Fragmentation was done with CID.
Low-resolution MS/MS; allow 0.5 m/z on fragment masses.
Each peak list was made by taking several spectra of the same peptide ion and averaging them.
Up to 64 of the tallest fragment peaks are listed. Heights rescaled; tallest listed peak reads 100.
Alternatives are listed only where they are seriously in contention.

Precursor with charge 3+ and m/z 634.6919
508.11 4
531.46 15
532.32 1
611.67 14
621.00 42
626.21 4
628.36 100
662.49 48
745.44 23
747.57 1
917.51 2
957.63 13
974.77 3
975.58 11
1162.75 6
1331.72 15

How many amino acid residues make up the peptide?
13 amino acid residues.

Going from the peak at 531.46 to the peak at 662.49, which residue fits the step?
They sit 131.03 apart, and that matches methionine (M) (residue mass 131.04).

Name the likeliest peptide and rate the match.
[+304.2054]-ILMPESWIGWPLR
P(correct): 0.99
Lower-ranked matches: none

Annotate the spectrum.
508.11 is y8^2+, 531.46 is b2, 532.32 is b2 iso1, 621.00 is y10^2+, 628.36 is y5, 662.49 is b3, 957.63 is b6-H2O, 975.58 is b6, 1331.72 is b9

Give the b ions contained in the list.
b2, b3, b6 and b9.

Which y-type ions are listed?
y5, y8 and y10.

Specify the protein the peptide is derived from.
NAD(P)H-quinone oxidoreductase subunit J, chloroplastic (ndhJ, P56754), residues 131 to 143.

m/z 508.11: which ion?
m/z 508.11 represents y8^2+, namely the last 8 residues (SWIGWPLR), charge 2+.